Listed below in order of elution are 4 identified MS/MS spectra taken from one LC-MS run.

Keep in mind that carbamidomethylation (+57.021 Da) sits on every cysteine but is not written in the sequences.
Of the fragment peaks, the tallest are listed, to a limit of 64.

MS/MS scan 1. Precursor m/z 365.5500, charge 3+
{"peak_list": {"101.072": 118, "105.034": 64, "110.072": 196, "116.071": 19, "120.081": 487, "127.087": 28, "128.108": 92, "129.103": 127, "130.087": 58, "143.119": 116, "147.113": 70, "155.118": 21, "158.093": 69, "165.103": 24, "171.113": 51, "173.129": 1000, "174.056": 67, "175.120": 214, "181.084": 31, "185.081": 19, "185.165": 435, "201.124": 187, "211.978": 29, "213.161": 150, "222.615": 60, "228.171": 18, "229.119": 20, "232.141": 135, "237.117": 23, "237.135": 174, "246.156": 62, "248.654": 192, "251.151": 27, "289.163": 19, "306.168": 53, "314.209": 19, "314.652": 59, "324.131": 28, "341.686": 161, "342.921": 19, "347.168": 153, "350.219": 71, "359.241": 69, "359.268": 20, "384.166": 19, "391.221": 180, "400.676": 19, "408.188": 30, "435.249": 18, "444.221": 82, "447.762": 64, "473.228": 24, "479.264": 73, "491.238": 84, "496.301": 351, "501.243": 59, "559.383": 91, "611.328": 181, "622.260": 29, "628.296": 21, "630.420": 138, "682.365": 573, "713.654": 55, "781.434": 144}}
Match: TVLVADHLAR
Reliability: confident
Assigned peaks: 173.129 = a2, 682.365 = y6, 185.165 = int VL-CO, 496.301 = y4, 175.120 = y1, 110.072 = H immonium, 248.654 = y4^2+, 201.124 = b2, 611.328 = y5, 391.221 = y7^2+, 341.686 = y6^2+, 213.161 = int VL, 781.434 = y7, 143.119 = int VA-CO, 158.093 = y1-NH3, 359.241 = y3, 447.762 = y8^2+, 246.156 = y2, 306.168 = y5^2+, 171.113 = int VA, 324.131 = int ADH, 251.151 = int HL, 314.209 = b3

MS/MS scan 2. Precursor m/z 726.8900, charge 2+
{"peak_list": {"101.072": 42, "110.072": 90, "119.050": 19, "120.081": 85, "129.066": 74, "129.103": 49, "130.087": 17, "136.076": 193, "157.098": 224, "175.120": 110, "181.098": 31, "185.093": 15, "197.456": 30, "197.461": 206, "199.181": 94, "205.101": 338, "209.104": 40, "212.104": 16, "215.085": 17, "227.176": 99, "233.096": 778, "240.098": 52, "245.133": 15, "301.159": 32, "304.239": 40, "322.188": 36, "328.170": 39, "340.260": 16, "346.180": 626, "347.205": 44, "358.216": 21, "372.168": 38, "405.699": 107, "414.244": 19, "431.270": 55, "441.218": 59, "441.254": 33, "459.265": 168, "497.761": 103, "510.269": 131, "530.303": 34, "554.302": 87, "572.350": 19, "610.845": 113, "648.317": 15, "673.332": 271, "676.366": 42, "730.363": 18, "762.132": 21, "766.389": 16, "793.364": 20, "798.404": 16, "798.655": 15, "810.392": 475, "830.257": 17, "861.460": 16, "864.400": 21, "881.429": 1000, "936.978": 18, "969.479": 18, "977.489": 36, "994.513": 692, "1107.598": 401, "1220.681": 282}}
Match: TMLLIAHYYATR
Reliability: confident
Assigned peaks: 881.429 = y7, 233.096 = b2, 994.513 = y8, 346.180 = b3, 810.392 = y6, 1107.598 = y9, 205.101 = a2, 1220.681 = y10, 673.332 = y5, 136.076 = Y immonium, 459.265 = b4, 510.269 = y4, 610.845 = y10^2+, 175.120 = y1, 405.699 = y6^2+, 497.761 = y8^2+, 227.176 = int LL, 199.181 = int LL-CO, 110.072 = H immonium, 554.302 = y9^2+, 441.218 = y7^2+, 431.270 = a4, 347.205 = y3, 676.366 = y11^2+, 209.104 = int AH, 328.170 = b3-H2O, 372.168 = int AHY, 977.489 = y8-NH3, 322.188 = int IAH, 441.254 = b4-H2O, 864.400 = y7-NH3, 358.216 = int MLL, 793.364 = y6-NH3, 572.350 = b5, 215.085 = b2-H2O, 340.260 = int LLI, 245.133 = int ML

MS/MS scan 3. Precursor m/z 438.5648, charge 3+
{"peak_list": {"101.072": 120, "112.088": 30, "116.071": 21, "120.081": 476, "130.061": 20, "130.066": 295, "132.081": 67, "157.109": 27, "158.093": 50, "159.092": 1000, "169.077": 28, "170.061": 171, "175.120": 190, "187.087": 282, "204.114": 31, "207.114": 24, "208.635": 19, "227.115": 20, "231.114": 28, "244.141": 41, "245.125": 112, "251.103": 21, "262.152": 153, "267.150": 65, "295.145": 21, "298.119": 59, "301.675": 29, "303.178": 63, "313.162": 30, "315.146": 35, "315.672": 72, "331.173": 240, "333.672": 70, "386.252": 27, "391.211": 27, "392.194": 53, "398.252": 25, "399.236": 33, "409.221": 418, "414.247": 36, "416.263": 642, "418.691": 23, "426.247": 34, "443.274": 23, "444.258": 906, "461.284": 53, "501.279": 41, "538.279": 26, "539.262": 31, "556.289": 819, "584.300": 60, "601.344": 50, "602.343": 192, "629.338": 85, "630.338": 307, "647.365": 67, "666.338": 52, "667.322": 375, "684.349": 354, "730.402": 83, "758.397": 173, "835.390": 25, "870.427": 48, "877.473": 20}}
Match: RSSIWQFFSR
Reliability: confident
Assigned peaks: 159.092 = W immonium, 444.258 = b4, 556.289 = y4, 416.263 = a4, 120.081 = F immonium, 409.221 = y3, 667.322 = y5-NH3, 684.349 = y5, 630.338 = b5, 331.173 = b3, 602.343 = a5, 175.120 = y1, 758.397 = b6, 262.152 = y2, 101.072 = Q immonium, 245.125 = y2-NH3, 730.402 = a6, 315.672 = b5^2+, 333.672 = y5-H2O^2+, 267.150 = int FF-CO, 303.178 = a3, 392.194 = y3-NH3, 666.338 = y5-H2O, 158.093 = y1-NH3, 870.427 = y6, 244.141 = b2, 315.146 = int WQ, 426.247 = b4-H2O, 539.262 = y4-NH3, 112.088 = R-NH3 immonium, 313.162 = b3-H2O, 391.211 = y3-H2O, 157.109 = y1-H2O, 538.279 = y4-H2O, 295.145 = int FF, 227.115 = b2-NH3

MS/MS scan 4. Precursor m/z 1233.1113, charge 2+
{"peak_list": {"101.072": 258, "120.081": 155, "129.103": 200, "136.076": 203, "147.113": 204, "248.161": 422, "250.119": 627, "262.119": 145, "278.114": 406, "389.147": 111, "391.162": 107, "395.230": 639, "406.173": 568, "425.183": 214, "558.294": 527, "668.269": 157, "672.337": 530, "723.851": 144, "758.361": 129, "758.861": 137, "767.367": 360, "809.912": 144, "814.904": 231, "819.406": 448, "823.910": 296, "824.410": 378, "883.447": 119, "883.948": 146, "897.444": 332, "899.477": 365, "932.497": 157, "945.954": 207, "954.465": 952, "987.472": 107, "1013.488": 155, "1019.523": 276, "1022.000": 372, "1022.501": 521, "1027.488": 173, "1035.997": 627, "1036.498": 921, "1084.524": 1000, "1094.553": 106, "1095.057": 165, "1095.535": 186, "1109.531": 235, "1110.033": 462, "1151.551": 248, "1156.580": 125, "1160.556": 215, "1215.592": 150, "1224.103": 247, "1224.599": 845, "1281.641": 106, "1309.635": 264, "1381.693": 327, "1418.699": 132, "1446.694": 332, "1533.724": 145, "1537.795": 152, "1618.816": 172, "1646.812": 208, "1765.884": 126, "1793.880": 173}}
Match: NYQFDFLRPQHSLFNYFTK
Reliability: confident
Assigned peaks: 1084.524 = b8, 954.465 = b15^2+, 1036.498 = b16^2+ 13C, 1224.599 = p-NH3^2+, 395.230 = y3, 250.119 = a2, 1035.997 = b16^2+, 406.173 = b3, 672.337 = y5, 558.294 = y4, 1110.033 = b17^2+ 13C, 819.406 = y6, 248.161 = y2, 278.114 = b2, 824.410 = b13^2+ 13C, 899.477 = y14^2+, 767.367 = b12^2+, 897.444 = b14^2+, 1446.694 = b11, 1381.693 = y11, 823.910 = b13^2+, 1019.523 = y8, 1309.635 = b10, 101.072 = Q immonium, 1151.551 = b18-NH3^2+, 1224.103 = p-H2O^2+, 1109.531 = b17^2+, 814.904 = b13-H2O^2+, 425.183 = int FNY, 1646.812 = b13, 945.954 = b15-NH3^2+, 147.113 = y1, 136.076 = Y immonium, 129.103 = y1-H2O, 1027.488 = b16-NH3^2+, 1793.880 = b14, 1618.816 = a13, 1095.057 = y17^2+ 13C, 668.269 = b5, 932.497 = y7, 120.081 = F immonium, 1537.795 = y12, 262.119 = int FN, 1533.724 = b12, 723.851 = b11^2+, 758.861 = b12-NH3^2+, 1418.699 = a11, 758.361 = b12-H2O^2+, 1765.884 = a14, 1156.580 = y9, 389.147 = b3-NH3, 391.162 = int QFD, 1281.641 = a10, 1094.553 = y17^2+

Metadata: The sample was prepared from Homo sapiens. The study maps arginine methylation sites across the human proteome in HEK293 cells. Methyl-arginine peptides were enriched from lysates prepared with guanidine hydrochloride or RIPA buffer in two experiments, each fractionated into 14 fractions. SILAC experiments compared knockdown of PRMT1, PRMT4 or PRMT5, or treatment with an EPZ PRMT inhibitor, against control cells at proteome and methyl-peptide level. Recorded for this sample: strain: HEK293; material: cells; fraction: 13. Digestion enzyme: trypsin. Fragmentation was carried out by HCD.